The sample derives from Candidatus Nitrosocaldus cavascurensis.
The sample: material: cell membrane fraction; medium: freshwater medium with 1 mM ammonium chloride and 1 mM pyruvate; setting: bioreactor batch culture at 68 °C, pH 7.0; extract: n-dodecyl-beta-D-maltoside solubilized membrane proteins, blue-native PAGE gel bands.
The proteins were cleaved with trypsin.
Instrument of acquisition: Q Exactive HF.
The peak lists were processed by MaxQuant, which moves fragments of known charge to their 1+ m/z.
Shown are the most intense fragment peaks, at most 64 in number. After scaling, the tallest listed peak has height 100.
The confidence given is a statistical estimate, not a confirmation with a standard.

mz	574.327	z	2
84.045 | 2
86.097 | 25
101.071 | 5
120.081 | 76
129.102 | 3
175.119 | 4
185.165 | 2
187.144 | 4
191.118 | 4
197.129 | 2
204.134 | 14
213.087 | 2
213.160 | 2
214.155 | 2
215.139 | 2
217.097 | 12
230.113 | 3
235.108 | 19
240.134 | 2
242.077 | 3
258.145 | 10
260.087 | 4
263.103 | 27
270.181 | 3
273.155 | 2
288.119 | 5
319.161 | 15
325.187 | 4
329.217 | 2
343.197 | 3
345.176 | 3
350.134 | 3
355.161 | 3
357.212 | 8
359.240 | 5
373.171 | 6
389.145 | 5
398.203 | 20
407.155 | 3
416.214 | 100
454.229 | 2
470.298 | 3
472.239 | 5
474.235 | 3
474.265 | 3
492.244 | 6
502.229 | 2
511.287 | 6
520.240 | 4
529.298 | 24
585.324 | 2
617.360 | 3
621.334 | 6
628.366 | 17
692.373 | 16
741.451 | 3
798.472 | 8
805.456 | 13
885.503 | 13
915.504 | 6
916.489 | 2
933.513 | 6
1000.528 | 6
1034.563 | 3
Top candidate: ITQLAFDALR (almost certain)
Elemental formula: C52H86N14O15
Calculated monoisotopic mass: 1146.6397 Da
Intensity explained: 32%
Bonds covered: 8 of 9
Taxon: Candidatus Nitrosocaldus
Annotated peaks: 175.119 [y_1+ +R]; 359.240 [y_3+ +AL]; 474.265 [y_4+ +D]; 621.334 [y_5+ +F]; 692.373 [y_6+ +A]; 805.456 [y_7+ +L]; 933.513 [y_8+ +Q]; 1034.563 [y_9+ +T]; 215.139 [b_2+ +IT]; 343.197 [b_3+ +Q]; 915.504 [y_8-H2O+]; 916.489 [y_8-NH3+]; 197.129 [b_2-H2O+]; 325.187 [b_3-H2O+]; 187.144 [a_2+]; 84.045 [imm Q-NH3]; 86.097 [imm L/I]; 101.071 [imm Q]; 120.081 [imm F]